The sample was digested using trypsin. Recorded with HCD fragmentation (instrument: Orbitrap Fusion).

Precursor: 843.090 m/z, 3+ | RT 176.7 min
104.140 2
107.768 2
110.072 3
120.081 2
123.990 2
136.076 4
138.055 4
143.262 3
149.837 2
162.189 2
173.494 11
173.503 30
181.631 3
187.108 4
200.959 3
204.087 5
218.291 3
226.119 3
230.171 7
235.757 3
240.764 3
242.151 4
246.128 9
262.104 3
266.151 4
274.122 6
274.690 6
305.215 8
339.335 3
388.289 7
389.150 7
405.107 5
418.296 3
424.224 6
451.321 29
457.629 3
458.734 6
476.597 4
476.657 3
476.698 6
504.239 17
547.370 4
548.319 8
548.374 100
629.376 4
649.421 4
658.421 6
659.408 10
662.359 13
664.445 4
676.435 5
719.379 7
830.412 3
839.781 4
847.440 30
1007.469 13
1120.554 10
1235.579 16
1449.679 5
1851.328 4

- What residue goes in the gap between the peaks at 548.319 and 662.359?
  The step is 114.040; asparagine (N) has residue mass 114.043 and matches it.

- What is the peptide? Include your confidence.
  1. [TMTpro]-GWNGQC[Carbamidomethyl]LDVDEC[Carbamidomethyl]LQPK[TMTpro], 0.99

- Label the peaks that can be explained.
  451.32  y1
548.37  y2
274.69  y2 2+
676.44  y3
548.32  b2
662.36  b3
719.38  b4
847.44  b5
1007.47  b6
1120.55  b7
1235.58  b8
1449.68  b10
658.42  y3-H2O
659.41  y3-NH3
830.41  b5-NH3
226.12  QP internal
242.15  LQ internal
246.13  C[Carbamidomethyl]L-CO internal
274.12  C[Carbamidomethyl]L internal
389.15  C[Carbamidomethyl]LD internal
405.11  DEC[Carbamidomethyl] internal
305.22  cleaved tag

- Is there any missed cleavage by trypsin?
  Count: 0.